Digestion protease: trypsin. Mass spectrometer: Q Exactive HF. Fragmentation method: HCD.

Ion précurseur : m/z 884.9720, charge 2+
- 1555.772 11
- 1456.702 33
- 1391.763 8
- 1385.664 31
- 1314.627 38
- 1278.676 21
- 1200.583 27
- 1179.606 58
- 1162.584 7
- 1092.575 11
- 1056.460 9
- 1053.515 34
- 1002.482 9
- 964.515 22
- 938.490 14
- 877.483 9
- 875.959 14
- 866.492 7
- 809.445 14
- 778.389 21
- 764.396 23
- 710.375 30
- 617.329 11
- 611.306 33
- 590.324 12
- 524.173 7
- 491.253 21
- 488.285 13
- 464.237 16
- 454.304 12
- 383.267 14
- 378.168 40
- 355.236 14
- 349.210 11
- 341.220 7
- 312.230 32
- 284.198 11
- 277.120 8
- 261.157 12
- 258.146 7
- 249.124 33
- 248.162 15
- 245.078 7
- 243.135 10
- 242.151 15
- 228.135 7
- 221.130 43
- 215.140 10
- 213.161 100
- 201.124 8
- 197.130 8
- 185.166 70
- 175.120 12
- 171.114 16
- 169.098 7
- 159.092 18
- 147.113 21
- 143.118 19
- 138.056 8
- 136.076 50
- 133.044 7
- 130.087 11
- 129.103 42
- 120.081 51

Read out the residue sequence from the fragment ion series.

The precursor m/z of 884.9720 at charge 2+ translates to a neutral mass of 1767.929 Da.

Starting from water plus a proton (19.018), the y series reads from the C-terminus:
y1 147.113: +128.095 = K
y2 261.157: +114.044 = N
y4 488.285: +227.128 = a gap, perhaps A + R, or L/I + N, or Q + V
y5 617.329: +129.044 = E
y6 764.396: +147.067 = F
y7 877.483: +113.087 = L/I
y8 964.515: +87.032 = S
y9 1092.575: +128.060 = Q
y10 1179.606: +87.031 = S
y11 1278.676: +99.070 = V
y12 1391.763: +113.087 = L/I
MH+ minus the last y ion: 377.17 = a gap of unknown composition

The b ions, taken from the N-terminus, build up from a proton (1.007):
b2 249.124: +248.117 = a gap, perhaps F + T
b3 378.168: +129.044 = E
b4 491.253: +113.085 = L/I
b5 590.324: +99.071 = V

Sequence with mass gaps: (248.117 Da)ELVSQSLFE(227.128 Da)NK. I and L are not distinguished.

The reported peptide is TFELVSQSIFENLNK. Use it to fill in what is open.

The gap of 248.117 is TF, calculated 248.116.
The gap of 227.128 is NL, calculated 227.127.
Whole peptide: calculated 1767.904 Da, measured 1767.929.

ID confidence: near certain, 99%
Peak annotations: [(1179.606, "y10"), (120.081, "F immonium"), (221.130, "a2"), (129.103, "y1-H2O"), (378.168, "b3"), (249.124, "b2"), (764.396, "y6"), (964.515, "y8"), (491.253, "b4"), (147.113, "y1"), (1278.676, "y11"), (875.959, "precursor-H2O++"), (488.285, "y4"), (590.324, "b5"), (261.157, "y2"), (130.087, "y1-NH3"), (1092.575, "y9"), (617.329, "y5"), (877.483, "y7"), (1391.763, "y12"), (1162.584, "y10-NH3")]
Likely interfering peptide: VLVAANFDEVVFDTTK/2 at m/z 884.47, with b2 213.161, y2 248.162, b3 312.230, y3 349.210, b4 383.267, b5 454.304, y4 464.237, y5 611.306, y6 710.375, y7 809.445, y8 938.490, y9 1053.515, y10 1200.583, y11 1314.627, y12 1385.664, y13 1456.702, y14 1555.772